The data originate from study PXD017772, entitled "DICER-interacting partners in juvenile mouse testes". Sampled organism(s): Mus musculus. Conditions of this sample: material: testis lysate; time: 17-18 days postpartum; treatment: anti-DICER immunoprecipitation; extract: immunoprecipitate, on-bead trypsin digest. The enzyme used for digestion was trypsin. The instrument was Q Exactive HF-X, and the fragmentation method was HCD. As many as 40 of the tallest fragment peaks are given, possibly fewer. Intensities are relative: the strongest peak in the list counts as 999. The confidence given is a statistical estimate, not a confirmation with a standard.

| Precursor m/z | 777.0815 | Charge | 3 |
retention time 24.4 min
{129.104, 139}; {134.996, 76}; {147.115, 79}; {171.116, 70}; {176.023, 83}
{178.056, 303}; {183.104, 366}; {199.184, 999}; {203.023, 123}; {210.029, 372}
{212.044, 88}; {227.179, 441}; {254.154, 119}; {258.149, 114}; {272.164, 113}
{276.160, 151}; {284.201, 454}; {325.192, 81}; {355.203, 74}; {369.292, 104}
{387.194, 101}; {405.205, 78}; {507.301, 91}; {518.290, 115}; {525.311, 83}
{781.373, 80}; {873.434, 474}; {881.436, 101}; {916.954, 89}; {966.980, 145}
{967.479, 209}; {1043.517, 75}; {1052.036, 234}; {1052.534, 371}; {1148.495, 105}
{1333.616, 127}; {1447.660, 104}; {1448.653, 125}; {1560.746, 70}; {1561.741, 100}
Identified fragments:
147.12	y1
276.16	y2
405.21	y3
518.29	y4
873.43	y7
1148.50	y9
1333.62	y11
1447.66	y12
1560.75	y13
966.98	y17 2+
1052.04	y19 2+
227.18	b2
284.20	b3
129.10	y1-H2O
258.15	y2-H2O
387.19	y3-H2O
1043.52	y19-NH3 2+
199.18	a2
171.12	int(LG)
254.15	int(GLT-H2O)
272.16	int(GLT)
967.48	y17 2+ iso1
1052.53	y19 2+ iso1
1448.65	y12 iso1
1561.74	y13 iso1
Candidate peptides: {"ILGLTASILNGKC[Carbamidomethyl]DPEELEEK": "90%"}
Mods: carbamidomethylation on C13
Theoretical neutral mass: 2328.1883 Da
Explained intensity: 71%
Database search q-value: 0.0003
From protein: Endoribonuclease Dicer (Dicer1, Q8R418)
Residues: 202-222
Species: Mus musculus
Neutral mass: 2328.223 Da
Stretches of unproven order: T5-I8, G11-K12, C13-D14, P15-E17